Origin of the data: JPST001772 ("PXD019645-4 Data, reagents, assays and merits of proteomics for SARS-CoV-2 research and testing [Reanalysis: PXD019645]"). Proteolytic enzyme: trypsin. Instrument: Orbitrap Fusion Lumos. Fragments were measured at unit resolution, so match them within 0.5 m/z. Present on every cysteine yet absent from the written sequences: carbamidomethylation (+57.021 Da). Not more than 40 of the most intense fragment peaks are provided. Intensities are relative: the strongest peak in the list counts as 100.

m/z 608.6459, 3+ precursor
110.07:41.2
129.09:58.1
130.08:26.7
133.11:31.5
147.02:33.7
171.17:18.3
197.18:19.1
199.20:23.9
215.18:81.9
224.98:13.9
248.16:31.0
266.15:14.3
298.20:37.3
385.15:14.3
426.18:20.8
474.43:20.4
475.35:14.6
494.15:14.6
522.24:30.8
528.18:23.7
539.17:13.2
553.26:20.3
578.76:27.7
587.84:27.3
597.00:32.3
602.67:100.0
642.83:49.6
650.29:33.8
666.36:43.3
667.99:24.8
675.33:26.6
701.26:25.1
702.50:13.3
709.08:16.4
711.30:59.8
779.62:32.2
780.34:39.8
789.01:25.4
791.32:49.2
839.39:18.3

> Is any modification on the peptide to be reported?
No modification to report.

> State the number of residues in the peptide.
Residues: 14.

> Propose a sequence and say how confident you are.
ELCHQWLRPEINTK
Match confidence: very high

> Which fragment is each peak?
y1	147.02
y2	248.16
y6	701.26
y9++	578.76
y10++	642.83
y11++	711.30
y12++	791.32
y12+++	528.18
b10++	675.33
b12++	789.01
y1-H2O	129.09
b2-H2O	224.98
b3-H2O	385.15
b8-H2O++	553.26
b10-H2O++	666.36
a2	215.18
p-H2O+++	602.67
imm H	110.07

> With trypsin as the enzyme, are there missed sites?
No missed sites.

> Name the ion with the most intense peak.
The peak at m/z 602.67 is assigned to p-H2O+++, which represents the whole peptide after loss of water.

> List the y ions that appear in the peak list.
y1, y2, y6, y9, y10, y11 and y12.

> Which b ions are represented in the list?
b10 and b12.